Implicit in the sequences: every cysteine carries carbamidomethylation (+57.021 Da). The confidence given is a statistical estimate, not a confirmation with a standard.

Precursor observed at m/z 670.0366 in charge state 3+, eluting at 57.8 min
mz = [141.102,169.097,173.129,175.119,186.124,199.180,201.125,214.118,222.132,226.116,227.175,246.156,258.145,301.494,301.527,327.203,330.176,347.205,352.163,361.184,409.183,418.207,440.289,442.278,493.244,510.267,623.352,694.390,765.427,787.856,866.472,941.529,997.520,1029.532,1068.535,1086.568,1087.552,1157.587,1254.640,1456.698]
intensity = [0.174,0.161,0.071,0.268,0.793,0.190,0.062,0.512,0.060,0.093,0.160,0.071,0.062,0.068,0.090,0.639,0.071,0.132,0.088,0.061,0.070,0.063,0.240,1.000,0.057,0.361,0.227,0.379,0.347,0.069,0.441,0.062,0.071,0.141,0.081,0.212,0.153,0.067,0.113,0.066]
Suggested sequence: NVIIIGSGPAGYTAALYTAR - 99%
Elemental formula: C91H146N24O27 | Monoisotopic mass: 2007.0789 Da | Error: +4.5 ppm | Intensity explained: 73% | Bonds covered: 15 of 19 | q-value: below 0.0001 | From protein: Thioredoxin reductase (trxB, A0ABY6I8M1) | Location: 6-25
What each peak is: 175.119 y(1), 246.156 y(2), 347.205 y(3), 510.267 y(4), 623.352 y(5), 694.390 y(6), 765.427 y(7), 866.472 y(8), 1029.532 y(9), 1086.568 y(10), 1157.587 y(11), 1254.640 y(12), 214.118 b(2), 327.203 b(3), 440.289 b(4), 330.176 y(3)-NH3, 493.244 y(4)-NH3, 1068.535 y(10)-H2O, 186.124 a(2), 141.102 int(PA-CO), 169.097 int(PA), 199.180 int(II-CO), 227.175 int(II), 258.145 int(IGS)

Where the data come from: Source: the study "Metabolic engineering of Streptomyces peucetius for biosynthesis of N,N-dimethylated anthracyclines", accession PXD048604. Species sampled: Streptomyces peucetius subsp. caesius. Proteins were cut into peptides with trypsin. How were the spectra acquired? On Q Exactive HF, using HCD.